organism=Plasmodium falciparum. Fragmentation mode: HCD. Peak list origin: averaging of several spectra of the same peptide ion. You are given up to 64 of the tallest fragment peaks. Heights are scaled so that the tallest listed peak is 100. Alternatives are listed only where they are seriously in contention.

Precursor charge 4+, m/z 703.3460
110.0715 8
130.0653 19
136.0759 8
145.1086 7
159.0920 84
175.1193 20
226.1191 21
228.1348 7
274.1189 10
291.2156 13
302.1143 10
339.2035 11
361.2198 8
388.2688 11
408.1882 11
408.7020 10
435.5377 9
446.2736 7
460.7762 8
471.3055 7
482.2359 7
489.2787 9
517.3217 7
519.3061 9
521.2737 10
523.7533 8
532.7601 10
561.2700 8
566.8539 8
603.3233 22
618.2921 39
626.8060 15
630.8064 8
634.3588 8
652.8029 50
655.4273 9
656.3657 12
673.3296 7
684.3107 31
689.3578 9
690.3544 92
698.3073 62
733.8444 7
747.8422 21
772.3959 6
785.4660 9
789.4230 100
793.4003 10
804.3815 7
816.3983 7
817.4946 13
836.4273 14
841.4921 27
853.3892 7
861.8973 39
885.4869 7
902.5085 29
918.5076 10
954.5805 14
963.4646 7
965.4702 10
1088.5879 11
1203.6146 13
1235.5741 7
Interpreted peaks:
- 110.0715: imm(H)
- 145.1086: whole tag
- 159.0920: imm(W)
- 175.1193: y1+
- 274.1189: internal DW-CO
- 302.1143: internal DW
- 361.2198: y3+
- 408.7020: b5++
- 482.2359: b6++
- 489.2787: y4+
- 519.3061: b3+
- 523.7533: b7-H2O++
- 532.7601: b7++
- 561.2700: b8++
- 603.3233: y5+
- 618.2921: b9++
- 656.3657: b4+
- 673.3296: y6-NH3+
- 690.3544: y6+
- 698.3073: b10++
- 747.8422: b11++
- 772.3959: y7-NH3+
- 789.4230: y7+
- 804.3815: b12++
- 816.3983: b5+
- 853.3892: b13-NH3++
- 861.8973: b13++
- 885.4869: y8-NH3+
- 902.5085: y8+
- 963.4646: b6+
- 1088.5879: y9+
- 1203.6146: y10+
- 1235.5741: b9+
Best candidate: [iTRAQ4plex]-IFNHC[Carbamidomethyl]FTGNC[Carbamidomethyl]VIDWLVSNQSVR [99%]
Modified residues: an iTRAQ 4-plex tag on the N-terminus, carbamidomethylation on C5 and carbamidomethylation on C10
Formula: C121[13C]3H188N35[15N]O35S2
Calculated monoisotopic mass: 2809.3550 Da
Intensity explained: 64%
Cleavages seen: 18 of 21
Residues whose order the peaks leave open: I1-N3, S20-V21